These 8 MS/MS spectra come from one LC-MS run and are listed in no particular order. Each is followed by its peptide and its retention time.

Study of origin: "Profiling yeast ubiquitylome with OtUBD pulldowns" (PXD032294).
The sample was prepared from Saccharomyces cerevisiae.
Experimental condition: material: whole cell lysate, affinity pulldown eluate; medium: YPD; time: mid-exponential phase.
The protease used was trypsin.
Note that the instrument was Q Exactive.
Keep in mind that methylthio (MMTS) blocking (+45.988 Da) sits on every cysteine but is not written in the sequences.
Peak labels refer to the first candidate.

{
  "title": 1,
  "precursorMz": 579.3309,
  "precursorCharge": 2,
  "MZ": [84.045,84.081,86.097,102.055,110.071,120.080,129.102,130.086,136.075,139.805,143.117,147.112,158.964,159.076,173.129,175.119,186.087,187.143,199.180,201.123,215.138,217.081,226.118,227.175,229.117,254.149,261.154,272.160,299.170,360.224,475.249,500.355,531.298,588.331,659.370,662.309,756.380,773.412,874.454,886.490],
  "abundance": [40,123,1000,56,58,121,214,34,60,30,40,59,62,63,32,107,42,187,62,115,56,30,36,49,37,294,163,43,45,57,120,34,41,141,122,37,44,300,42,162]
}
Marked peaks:
y1 +K: 147.11
y2 +N: 261.15
y3 +V: 360.22
y4 +D: 475.25
y5 +I: 588.33
y6 +A: 659.37
y7 +N: 773.41
y8 +L: 886.49
b2 +AS: 159.08
b3 +L: 272.16
y1-H2O: 129.10
y1-NH3: 130.09
y7-NH3: 756.38
b3-H2O: 254.15
internal SL-CO: 173.13
internal NA: 186.09
internal LL-CO: 199.18
internal SL: 201.12
internal LL: 227.18
internal ID: 229.12
internal LNA: 299.17
imm(K-NH3): 84.08
imm(L/I): 86.10
Best candidate: ASLLNAIDVNK - 99%
Elution time: 109.0 minutes

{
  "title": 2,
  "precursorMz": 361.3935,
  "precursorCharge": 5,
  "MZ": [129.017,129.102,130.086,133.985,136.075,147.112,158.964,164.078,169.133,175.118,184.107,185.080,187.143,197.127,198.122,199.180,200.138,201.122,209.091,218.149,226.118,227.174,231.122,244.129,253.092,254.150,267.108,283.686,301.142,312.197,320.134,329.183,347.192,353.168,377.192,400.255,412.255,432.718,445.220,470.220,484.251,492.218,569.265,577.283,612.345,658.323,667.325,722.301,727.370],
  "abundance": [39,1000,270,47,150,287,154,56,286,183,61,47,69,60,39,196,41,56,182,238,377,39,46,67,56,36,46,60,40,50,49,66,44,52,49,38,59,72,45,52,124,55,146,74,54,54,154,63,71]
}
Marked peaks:
y1 +K: 147.11
y2 +A: 218.15
y3 +E: 347.19
y4 +H: 484.25
y5 +K: 612.35
y6 +D: 727.37
y7 2+ +H: 432.72
y10 2+ +GTD: 569.27
y12 2+ +PV: 667.33
y12 3+: 445.22
b2 +LL: 227.17
y1-H2O: 129.10
y1-NH3: 130.09
y2-H2O: 200.14
y2-NH3: 201.12
y3-H2O: 329.18
y12-H2O 2+: 658.32
a2: 199.18
internal PVG: 254.15
internal PVGTD: 470.22
Best candidate: LLDKPVGTDHDKHEAK - 99%
Elution time: 32.1 minutes

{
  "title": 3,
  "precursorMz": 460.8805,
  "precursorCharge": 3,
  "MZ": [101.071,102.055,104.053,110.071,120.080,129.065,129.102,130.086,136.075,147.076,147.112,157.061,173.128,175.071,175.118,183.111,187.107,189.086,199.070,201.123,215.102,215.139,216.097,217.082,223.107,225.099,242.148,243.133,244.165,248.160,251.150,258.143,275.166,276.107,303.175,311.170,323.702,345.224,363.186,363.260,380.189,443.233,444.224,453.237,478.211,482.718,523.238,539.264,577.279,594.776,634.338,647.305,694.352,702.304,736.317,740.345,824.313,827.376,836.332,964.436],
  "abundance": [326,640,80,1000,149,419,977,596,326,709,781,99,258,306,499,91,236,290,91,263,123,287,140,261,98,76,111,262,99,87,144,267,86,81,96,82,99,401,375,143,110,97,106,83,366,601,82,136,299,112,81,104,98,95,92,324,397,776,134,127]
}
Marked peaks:
y1 +K: 147.11
y3 +SE: 363.19
y4 +D: 478.21
y5 +V: 577.28
y6 +Y: 740.35
y7 +S: 827.38
y8 +H: 964.44
y8 2+: 482.72
y9 2+ +L: 539.26
y11 2+ +SE: 647.31
b2 +SS: 175.07
y1-H2O: 129.10
y1-NH3: 130.09
y2-H2O: 258.14
y10-H2O 2+: 594.78
b2-H2O: 157.06
a2: 147.08
internal VD-CO: 187.11
internal SE-CO: 189.09
internal SE-H2O: 199.07
internal VD: 215.10
internal EL-CO: 215.14
internal SE: 217.08
internal HS: 225.10
internal EL: 243.13
internal LH: 251.15
internal ELH: 380.19
imm(E): 102.06
imm(H): 110.07
imm(Y): 136.08
Best candidate: SSELHSYVDSEK - 99%
Elution time: 47.9 minutes

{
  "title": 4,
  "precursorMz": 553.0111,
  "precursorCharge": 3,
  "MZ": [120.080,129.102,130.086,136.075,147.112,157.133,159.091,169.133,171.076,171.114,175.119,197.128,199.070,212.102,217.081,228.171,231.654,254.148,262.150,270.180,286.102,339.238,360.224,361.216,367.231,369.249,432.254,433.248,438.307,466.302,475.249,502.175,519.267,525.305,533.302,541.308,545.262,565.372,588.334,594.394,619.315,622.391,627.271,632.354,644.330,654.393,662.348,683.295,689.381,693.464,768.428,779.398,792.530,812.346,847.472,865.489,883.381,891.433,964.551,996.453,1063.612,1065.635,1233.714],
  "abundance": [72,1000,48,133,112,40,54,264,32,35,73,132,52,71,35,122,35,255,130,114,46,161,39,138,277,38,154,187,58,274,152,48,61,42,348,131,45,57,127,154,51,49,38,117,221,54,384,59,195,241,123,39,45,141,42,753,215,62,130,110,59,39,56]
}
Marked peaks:
y1 +K: 147.11
y5: 541.31
y6 +L: 654.39
y7 +N: 768.43
y8 +P: 865.49
y8 2+: 433.25
y9 +V: 964.55
y10 +V: 1063.61
y12 +GI: 1233.71
b2 +VK: 228.17
b6: 594.39
b7 +V: 693.46
b8 +V: 792.53
y1-H2O: 129.10
y1-NH3: 130.09
y5-H2O 2+: 262.15
y8-H2O: 847.47
internal PVG: 254.15
internal VGI: 270.18
internal PVGI: 367.23
internal VGIV: 369.25
internal PVGIV: 466.30
internal PNLGH: 519.27
internal PVGIVV: 565.37
Best candidate: VKPVGIVVPNLGHLSK - 99%
Looks chimeric with: KEYFDEAIETAVSR (3+, m/z 553.27): y1 175.12, y3 361.22, y4 432.25, y5 533.30, y6 662.35, b6 812.35, b7 883.38
Elution time: 107.8 minutes

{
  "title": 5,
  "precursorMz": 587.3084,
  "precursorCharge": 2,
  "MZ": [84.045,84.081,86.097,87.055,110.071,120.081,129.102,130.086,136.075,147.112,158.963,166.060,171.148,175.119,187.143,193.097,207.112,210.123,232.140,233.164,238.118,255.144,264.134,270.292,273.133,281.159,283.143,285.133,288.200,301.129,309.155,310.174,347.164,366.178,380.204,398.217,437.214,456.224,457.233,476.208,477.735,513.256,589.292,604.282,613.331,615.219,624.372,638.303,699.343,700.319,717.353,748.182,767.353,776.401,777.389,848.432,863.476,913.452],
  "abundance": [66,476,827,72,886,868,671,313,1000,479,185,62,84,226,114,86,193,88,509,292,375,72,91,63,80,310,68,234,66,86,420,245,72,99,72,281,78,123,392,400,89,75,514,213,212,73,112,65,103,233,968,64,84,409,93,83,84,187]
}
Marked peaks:
y1 +K: 147.11
y2 +Y: 310.17
y5 +GVF: 613.33
y6 +Y: 776.40
y7 +H: 913.45
y7 2+: 457.23
b3 +LFH: 398.22
y1-H2O: 129.10
y1-NH3: 130.09
b3-H2O: 380.20
a2: 233.16
internal HY-CO: 273.13
internal FH: 285.13
internal HY: 301.13
imm(K-NH3): 84.08
imm(L/I): 86.10
imm(H): 110.07
imm(F): 120.08
imm(Y): 136.08
Best candidate: LFHYGVFYK - 99%
Elution time: 100.5 minutes

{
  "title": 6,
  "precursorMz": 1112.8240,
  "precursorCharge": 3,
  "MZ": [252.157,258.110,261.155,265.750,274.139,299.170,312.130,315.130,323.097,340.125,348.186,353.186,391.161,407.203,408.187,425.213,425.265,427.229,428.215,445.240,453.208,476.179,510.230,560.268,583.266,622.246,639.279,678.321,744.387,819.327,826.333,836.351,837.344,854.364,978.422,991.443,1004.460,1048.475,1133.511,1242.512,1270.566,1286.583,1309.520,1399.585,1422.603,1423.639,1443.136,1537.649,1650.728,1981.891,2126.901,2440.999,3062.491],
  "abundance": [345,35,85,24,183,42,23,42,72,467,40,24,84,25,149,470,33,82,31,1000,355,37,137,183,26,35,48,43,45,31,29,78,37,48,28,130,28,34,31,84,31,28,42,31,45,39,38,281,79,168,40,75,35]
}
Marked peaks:
y2 +NK: 261.16
y3 +S: 348.19
y4 +P: 445.24
y5 +D: 560.27
y7 +AI: 744.39
y10 +EME: 1133.51
y11 +H: 1270.57
y17: 1981.89
y17 2+: 991.44
b3 +(pyro)-QNN: 340.13
b4 +I: 453.21
b5 +G: 510.23
b6 +E: 639.28
b8 +QS: 854.36
b11 +MQE: 1242.51
y4-H2O: 427.23
y4-NH3: 428.22
b3-NH3: 323.10
b6-NH3: 622.25
b8-H2O: 836.35
b8-NH3: 837.34
a3: 312.13
a4: 425.21
internal EQ: 258.11
internal GEQ: 315.13
internal EQSM: 476.18
Best candidate: (pyro)-QNNIGEQSMQELPEDQIEHEMEAIDPSNK - 99%
Elution time: 154.8 minutes

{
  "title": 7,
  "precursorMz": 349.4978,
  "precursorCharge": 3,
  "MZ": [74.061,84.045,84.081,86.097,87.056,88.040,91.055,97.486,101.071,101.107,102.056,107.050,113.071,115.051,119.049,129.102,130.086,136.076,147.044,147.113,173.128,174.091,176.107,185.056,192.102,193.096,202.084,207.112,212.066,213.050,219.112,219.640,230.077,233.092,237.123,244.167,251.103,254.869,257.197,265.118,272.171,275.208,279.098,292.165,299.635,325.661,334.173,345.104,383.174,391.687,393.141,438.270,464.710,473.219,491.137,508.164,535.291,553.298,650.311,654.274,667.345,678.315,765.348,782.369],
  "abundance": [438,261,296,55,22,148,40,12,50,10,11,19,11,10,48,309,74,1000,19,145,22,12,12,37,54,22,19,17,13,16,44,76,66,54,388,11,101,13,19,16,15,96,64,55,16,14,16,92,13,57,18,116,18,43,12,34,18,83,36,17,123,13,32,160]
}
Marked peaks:
y1 +K: 147.11
y1 2+: 74.06
y2 +K: 275.21
y3 +Y: 438.27
y3 2+: 219.64
y4 +D: 553.30
y5 +N: 667.35
y5 2+: 334.17
y6 +D: 782.37
y6 2+: 391.69
y7 2+ +Y: 473.22
b2 +TY: 265.12
y1-H2O: 129.10
y1-NH3: 130.09
y2-H2O: 257.20
y4-H2O: 535.29
y5-NH3: 650.31
y5-NH3 2+: 325.66
y6-NH3: 765.35
y6-NH3 2+: 383.17
y7-NH3 2+: 464.71
a2: 237.12
internal DN: 230.08
internal YD-CO: 251.10
internal YD: 279.10
internal YK: 292.17
internal DND: 345.10
internal YDN: 393.14
internal YDND: 508.16
imm(K-NH3): 84.08
imm(N): 87.06
imm(D): 88.04
imm(K): 101.11
imm(Y): 136.08
Best candidate: TYDNDYKK - 99%
Elution time: 24.6 minutes

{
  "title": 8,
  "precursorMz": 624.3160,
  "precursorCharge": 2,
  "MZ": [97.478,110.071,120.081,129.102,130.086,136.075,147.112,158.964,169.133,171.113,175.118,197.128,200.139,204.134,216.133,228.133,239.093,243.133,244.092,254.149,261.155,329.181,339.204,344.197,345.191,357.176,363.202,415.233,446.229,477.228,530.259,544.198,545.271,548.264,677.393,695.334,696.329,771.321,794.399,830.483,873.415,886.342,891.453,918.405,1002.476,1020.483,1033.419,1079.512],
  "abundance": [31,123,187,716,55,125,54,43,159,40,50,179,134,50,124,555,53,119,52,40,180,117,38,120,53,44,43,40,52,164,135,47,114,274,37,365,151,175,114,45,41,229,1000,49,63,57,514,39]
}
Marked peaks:
y1 +K: 147.11
y2 +N: 261.16
y4 +TD: 477.23
y5 +A: 548.26
y6 +F: 695.33
y7 +V: 794.40
y8 +P: 891.45
y8 2+: 446.23
y9 +E: 1020.48
b3 +GGI: 228.13
b4 +E: 357.18
y1-H2O: 129.10
y1-NH3: 130.09
y5-H2O: 530.26
y9-H2O: 1002.48
a3: 200.14
a4: 329.18
internal PV-CO: 169.13
internal GI: 171.11
internal PV: 197.13
internal IE: 243.13
internal PVF: 344.20
internal PVFA: 415.23
imm(F): 120.08
Best candidate: GGIEPVFATDNK - 99%
Elution time: 85.7 minutes